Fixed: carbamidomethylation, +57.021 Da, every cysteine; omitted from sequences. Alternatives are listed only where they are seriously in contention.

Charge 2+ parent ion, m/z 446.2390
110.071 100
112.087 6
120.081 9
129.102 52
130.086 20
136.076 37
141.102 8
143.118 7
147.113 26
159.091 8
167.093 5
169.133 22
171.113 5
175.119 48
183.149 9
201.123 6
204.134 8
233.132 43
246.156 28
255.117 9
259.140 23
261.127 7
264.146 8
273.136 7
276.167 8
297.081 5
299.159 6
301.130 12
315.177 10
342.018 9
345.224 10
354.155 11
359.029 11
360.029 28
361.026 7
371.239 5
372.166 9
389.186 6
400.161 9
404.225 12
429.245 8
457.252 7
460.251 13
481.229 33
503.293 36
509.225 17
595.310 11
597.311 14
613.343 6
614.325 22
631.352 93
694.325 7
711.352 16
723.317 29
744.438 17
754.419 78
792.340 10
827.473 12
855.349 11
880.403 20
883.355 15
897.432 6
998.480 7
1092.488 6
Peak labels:
m/z 175.12: y1+ +R
m/z 276.17: y2+ +T
m/z 404.23: y3+ +Q
m/z 503.29: y4+ +V
m/z 631.35: y5+ +Q
m/z 744.44: y6+ +I
m/z 261.13: b2+ +M[Oxidation]I
m/z 389.19: b3+ +Q
m/z 259.14: y2-NH3+
m/z 613.34: y5-H2O+
m/z 614.33: y5-NH3+
m/z 233.13: a2+
m/z 112.09: imm R-NH3
Potential peptides:
1. M[Oxidation]IQVQTR (almost certain)
Formula: C36H66N12O12S | Error: -1.1 ppm | Explained intensity: 28% | Bonds covered: 6 of 6 | Precursor neutral mass: 890.463 Da | Residues whose order the peaks leave open: none

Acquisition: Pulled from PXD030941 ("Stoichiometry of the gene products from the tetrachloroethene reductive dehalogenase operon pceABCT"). The protease used was trypsin. Recorded on Orbitrap Exploris 480.